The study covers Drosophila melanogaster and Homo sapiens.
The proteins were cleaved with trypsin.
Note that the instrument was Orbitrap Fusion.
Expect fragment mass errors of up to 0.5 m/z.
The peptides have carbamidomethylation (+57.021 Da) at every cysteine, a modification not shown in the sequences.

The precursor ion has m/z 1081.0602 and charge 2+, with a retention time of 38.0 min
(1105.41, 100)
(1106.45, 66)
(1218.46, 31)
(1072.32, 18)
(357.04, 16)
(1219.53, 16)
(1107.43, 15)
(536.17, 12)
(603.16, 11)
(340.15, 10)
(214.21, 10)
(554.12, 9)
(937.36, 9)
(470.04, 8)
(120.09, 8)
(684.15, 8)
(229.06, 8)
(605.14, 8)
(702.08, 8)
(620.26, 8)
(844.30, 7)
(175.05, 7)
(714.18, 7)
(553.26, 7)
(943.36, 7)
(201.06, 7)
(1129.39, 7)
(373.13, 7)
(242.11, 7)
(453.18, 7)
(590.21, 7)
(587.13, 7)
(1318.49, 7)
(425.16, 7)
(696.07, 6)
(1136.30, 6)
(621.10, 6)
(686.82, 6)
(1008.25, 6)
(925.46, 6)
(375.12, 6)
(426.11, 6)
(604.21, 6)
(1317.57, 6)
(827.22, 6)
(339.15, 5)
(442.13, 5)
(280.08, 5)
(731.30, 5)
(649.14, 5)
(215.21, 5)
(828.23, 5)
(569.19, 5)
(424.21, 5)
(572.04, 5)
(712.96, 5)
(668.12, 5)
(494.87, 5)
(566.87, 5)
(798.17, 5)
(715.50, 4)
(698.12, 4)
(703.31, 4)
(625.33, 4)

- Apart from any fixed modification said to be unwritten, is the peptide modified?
  Nope.

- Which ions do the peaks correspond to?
  175.05 [y1 +R] | 620.26 [y5] | 937.36 [y8 +GME] | 1105.41 [y10 +PA] | 1218.46 [y11 +L] | 1317.57 [y12 +V] | 242.11 [b2 +QL] | 357.04 [b3 +D] | 470.04 [b4 +L] | 844.30 [b7 +TCL] | 943.36 [b8 +V] | 603.16 [y5-NH3] | 339.15 [b3-H2O] | 340.15 [b3-NH3] | 453.18 [b4-NH3] | 554.12 [b5-NH3] | 714.18 [b6-NH3] | 827.22 [b7-NH3] | 925.46 [b8-H2O] | 214.21 [a2] | 442.13 [a4] | 120.09 [immonium F] | 604.21 [y5-NH3 isotope] | 1106.45 [y10 isotope] | 1219.53 [y11 isotope]

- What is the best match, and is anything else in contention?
  * QLDLTCLVLPAGMEQGFLR	very strong, 99%

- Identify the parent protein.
  Programmed cell death protein 4 (Pdcd4, Q9VY91, Drosophila melanogaster), residues 425 to 443.

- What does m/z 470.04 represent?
  The peak at m/z 470.04 is assigned to b4, which represents the first 4 residues (QLDL), charge 1+.